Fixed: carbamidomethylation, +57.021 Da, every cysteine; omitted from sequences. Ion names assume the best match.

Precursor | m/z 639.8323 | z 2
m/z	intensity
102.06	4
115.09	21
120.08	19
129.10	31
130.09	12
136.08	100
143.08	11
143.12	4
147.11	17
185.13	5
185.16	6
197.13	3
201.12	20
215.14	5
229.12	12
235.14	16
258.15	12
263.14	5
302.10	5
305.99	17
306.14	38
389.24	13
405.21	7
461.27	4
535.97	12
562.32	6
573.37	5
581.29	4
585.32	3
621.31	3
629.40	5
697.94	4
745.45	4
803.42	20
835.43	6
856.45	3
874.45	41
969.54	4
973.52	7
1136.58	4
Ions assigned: 147.11: y1 +K; 389.24: y3 +LE; 803.42: y7; 874.45: y8 +A; 973.52: y9 +V; 1136.58: y10 +Y; 143.08: b1 +[Carbamyl]-V; 306.14: b2 +Y; 405.21: b3 +V; 129.10: y1-H2O; 130.09: y1-NH3; 258.15: y2-H2O; 856.45: y8-H2O; 115.09: a1; 185.13: AL internal; 235.14: YV-CO internal; 263.14: YV internal; 302.10: ADD internal; 102.06: Imm-E; 136.08: Imm-Y
Ranked matches:
1. [Carbamyl]-VYVADDALLEK 85%
2. other 15%
PTMs: carbamylation on the N-terminus | Chemical formula: C57H91N13O20 | Theoretical neutral mass: 1277.6503 Da | Error: -0.2 ppm | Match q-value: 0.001 | Protein match: Alpha-subunit of electron transfer flavoprotein (etfA1, Q188I8) | Protein's organism: Clostridioides difficile

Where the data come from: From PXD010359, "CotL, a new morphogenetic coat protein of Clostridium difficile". Sample organism: Clostridioides difficile 630. The sample: strain: 630; material: spores; extract: total spore proteins, urea 8 M. The peptides result from digestion with trypsin. The instrument was Q Exactive HF, and the fragmentation method was HCD.